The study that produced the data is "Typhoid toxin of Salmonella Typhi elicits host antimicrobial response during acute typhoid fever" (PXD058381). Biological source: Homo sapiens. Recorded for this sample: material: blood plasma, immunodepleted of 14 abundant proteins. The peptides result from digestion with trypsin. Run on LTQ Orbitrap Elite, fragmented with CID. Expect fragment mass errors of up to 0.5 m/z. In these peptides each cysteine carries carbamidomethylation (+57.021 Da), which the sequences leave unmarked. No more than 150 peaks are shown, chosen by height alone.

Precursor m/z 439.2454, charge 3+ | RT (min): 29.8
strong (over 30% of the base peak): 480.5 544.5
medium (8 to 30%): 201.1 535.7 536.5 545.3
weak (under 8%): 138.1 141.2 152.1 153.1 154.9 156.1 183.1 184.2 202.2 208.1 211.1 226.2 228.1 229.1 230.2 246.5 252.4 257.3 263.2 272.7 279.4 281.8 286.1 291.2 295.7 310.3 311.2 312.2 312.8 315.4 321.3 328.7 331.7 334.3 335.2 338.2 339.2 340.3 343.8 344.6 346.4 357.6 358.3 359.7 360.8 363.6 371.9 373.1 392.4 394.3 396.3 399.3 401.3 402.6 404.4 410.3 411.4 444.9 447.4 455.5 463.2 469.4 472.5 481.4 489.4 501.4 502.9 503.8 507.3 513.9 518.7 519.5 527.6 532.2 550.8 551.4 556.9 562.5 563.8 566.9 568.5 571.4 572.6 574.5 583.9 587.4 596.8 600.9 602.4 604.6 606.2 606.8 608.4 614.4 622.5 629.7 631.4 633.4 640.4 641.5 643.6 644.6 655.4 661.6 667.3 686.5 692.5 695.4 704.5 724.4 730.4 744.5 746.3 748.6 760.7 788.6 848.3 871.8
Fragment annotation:
201.1	a2
229.1	b2
401.3	y11(3+)
480.5	y9(2+)
535.7	y10-H2O(2+) or y10-NH3(2+)
544.5	y10(2+)
First choice: DLQAQVVESAKK
Certainty: 90%
Alternatives: none
Theoretical neutral mass: 1314.7143 Da | Precursor mass error: +0.0 ppm | Intensity explained: 64% | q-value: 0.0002 | Source protein: Immunoglobulin G-binding protein G (spg, P06654) | Location: 139-150 | Protein's organism: Streptococcus sp. | Precursor neutral mass: 1314.714 Da | Order not fixed by the main ion series: A4-K12